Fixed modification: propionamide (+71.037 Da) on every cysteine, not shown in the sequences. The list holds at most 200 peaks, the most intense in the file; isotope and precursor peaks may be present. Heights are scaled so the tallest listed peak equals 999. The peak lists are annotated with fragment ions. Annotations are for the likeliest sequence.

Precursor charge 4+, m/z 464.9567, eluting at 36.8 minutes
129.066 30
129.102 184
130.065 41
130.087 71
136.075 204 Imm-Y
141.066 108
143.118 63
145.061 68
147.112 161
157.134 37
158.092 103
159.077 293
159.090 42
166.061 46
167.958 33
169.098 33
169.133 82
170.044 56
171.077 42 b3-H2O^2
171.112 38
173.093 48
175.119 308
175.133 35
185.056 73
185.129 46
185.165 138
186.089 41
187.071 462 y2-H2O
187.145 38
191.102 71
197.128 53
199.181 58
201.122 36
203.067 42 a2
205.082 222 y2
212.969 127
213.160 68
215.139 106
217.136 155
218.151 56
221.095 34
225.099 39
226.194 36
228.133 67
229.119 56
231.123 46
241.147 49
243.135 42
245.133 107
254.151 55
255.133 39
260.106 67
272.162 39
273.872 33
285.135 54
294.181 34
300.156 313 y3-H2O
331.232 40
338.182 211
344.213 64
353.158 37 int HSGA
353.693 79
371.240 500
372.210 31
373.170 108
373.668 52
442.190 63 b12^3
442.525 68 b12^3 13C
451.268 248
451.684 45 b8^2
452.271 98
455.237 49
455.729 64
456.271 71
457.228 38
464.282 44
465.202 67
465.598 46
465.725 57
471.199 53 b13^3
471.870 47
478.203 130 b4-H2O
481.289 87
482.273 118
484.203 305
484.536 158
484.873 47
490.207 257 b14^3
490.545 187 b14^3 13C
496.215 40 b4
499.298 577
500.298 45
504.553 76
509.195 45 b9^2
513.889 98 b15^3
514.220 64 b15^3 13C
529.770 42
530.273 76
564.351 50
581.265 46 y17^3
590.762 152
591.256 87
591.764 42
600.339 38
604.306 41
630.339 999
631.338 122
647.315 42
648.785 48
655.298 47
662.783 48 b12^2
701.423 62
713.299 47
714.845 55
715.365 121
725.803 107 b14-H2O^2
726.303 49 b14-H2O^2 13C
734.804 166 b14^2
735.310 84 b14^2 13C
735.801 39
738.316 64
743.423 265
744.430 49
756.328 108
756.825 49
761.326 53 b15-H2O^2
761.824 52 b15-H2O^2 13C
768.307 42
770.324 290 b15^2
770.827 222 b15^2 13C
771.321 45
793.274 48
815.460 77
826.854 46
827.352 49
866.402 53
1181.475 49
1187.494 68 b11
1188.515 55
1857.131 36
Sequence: DDKHGGYEDAVHSGALDA, 0.99
Matched intensity: 26%; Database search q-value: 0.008; Protein's organism: Bos taurus; Measured neutral mass: 1855.798 Da; Residues the ladder does not order: D2-H4, G5-E8, A10-V11, D17-A18

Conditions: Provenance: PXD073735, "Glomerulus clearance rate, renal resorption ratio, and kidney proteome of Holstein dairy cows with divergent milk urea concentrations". Origin (species): Bos taurus. The sample: strain: German Holstein; material: kidney cortex and medulla; medium: total mixed ration, 15% crude protein. Proteins were subjected to digestion with trypsin. Recorded on Q Exactive HF.